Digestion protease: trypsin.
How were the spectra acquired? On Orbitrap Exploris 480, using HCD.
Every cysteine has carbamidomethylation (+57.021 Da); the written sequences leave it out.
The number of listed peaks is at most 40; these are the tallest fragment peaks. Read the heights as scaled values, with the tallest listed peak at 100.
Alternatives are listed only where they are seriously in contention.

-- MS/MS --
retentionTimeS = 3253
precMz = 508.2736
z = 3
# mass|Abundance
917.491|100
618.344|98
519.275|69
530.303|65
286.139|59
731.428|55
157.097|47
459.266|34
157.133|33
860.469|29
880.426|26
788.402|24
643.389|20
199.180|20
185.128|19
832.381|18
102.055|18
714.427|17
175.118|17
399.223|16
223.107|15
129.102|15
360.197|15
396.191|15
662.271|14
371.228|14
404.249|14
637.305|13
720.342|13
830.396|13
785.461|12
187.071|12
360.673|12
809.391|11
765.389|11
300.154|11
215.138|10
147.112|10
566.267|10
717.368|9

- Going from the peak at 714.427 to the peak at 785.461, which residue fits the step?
  Observed 71.034, residue mass 71.037, matched to alanine (A).

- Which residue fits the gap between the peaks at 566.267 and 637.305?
  It works out to 71.038, which fits alanine (A) (residue mass 71.037).

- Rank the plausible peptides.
  HNISNATAAIAVANR
Match confidence: high, 99%

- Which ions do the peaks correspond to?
  175.118 [y1], 360.197 [y3], 360.673 [b7-H2O²⁺], 396.191 [b8-H2O²⁺], 459.266 [y4], 530.303 [y5], 566.267 [b5], 637.305 [b6], 643.389 [y6], 714.427 [y7], 720.342 [b7-H2O], 785.461 [y8], 809.391 [b8], 880.426 [b9]

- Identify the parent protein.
  UDP-N-acetylmuramate--L-alanine ligase (murC, Q1ME34, Rhizobium johnstonii), residues 286 to 300 (not unique: other genes encoding it, 1).

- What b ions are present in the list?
  b5, b6, b8 and b9.